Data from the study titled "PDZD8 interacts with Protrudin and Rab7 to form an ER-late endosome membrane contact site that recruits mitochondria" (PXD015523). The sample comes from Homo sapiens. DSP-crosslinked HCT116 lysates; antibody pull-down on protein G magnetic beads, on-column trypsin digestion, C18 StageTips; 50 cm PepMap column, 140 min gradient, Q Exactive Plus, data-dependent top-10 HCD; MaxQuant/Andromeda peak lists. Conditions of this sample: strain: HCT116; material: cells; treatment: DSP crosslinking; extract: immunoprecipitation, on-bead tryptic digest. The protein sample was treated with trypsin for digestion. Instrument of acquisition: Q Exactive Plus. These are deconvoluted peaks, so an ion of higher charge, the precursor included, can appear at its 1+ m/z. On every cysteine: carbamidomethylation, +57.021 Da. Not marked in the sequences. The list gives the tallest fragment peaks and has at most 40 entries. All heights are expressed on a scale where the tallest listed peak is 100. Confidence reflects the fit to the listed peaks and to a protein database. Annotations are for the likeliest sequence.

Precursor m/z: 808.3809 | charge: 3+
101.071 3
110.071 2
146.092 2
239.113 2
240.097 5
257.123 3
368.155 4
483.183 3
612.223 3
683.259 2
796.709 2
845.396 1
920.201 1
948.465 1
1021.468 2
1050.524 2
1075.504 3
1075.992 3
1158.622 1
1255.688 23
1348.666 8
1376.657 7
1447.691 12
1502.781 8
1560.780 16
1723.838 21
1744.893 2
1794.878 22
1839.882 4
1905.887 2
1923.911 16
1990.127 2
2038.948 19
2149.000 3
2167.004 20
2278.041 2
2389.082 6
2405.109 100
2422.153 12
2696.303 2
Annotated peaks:
* 2167.004 = y19
* 257.123 = b3
* 1905.887 = b18
* 2149.000 = y19-H2O
* 1075.504 = y19-NH3^2
* 2278.041 = y20-NH3
* 239.113 = b3-H2O
* 240.097 = b3-NH3
* 101.071 = a2
Best hit: AGQWYVETGVADRGGRSDDEVR
Est. probability: 0.60
Not ruled out: other - 0.40